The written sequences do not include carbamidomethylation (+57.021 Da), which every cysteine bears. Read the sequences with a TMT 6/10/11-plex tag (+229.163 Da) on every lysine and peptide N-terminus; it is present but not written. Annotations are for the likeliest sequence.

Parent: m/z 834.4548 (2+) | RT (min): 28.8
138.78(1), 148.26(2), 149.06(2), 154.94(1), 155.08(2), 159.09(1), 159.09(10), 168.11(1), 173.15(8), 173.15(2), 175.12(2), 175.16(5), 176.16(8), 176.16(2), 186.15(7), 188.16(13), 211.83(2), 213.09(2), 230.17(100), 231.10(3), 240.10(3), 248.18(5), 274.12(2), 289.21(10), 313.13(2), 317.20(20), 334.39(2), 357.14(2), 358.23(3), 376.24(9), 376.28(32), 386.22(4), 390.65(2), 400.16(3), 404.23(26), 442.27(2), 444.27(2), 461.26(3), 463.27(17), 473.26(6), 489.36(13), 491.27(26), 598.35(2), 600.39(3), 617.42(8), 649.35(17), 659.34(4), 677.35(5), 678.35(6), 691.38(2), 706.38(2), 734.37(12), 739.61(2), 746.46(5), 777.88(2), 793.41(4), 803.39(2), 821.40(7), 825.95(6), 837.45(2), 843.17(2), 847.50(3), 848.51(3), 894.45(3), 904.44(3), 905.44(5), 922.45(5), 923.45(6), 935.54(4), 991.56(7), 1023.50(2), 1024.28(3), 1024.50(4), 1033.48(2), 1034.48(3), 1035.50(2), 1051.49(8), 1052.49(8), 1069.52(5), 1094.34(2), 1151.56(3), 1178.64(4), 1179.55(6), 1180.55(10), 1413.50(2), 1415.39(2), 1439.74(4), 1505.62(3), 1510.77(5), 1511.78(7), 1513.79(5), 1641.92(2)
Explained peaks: 159.09 is imm. W | 213.09 is internal-TE-H2O | 230.17 is tag ion | 231.10 is internal-TE | 274.12 is internal-SW | 289.21 is a1 | 317.20 is b1 | 376.24 is a2 | 376.28 is y1 | 386.22 is b2-H2O | 404.23 is b2 | 463.27 is a3 | 473.26 is b3-H2O | 489.36 is y2 | 491.27 is b3 | 600.39 is y3-NH3 | 617.42 is y3 | 649.35 is a4 | 659.34 is b4-H2O | 677.35 is b4 | 706.38 is a5 | 734.37 is b5 | 746.46 is y4 | 793.41 is a6 | 803.39 is b6-H2O | 821.40 is b6 | 825.95 is parent-NH3 2+ | 847.50 is y5 | 848.51 is y5 M+1 | 894.45 is a7 | 904.44 is b7-H2O | 922.45 is b7 | 991.56 is y7 | 1023.50 is a8 | 1033.48 is b8-H2O | 1051.49 is b8 | 1052.49 is b8 M+1 | 1151.56 is a9 | 1179.55 is b9
Sequence: SSSWGSTEQLK (0.99)
Mods: only the fixed ones
Molecular formula: C67[13C]8H120N16[15N]2O24
Monoisotopic mass: 1666.8932 Da
Mass error: +1.1 ppm
From protein: Family with sequence similarity 117, member B (Fam117b, F1M8D5)
Location: 266-276
Protein's organism: Rattus norvegicus
Measured neutral mass: 1666.895 Da
Order not fixed by the main ion series: none

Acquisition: The specimen is from Rattus norvegicus. Conditions of this sample: material: whole brain. The digesting enzyme was trypsin. Acquisition details: instrument Orbitrap Fusion, fragmentation HCD.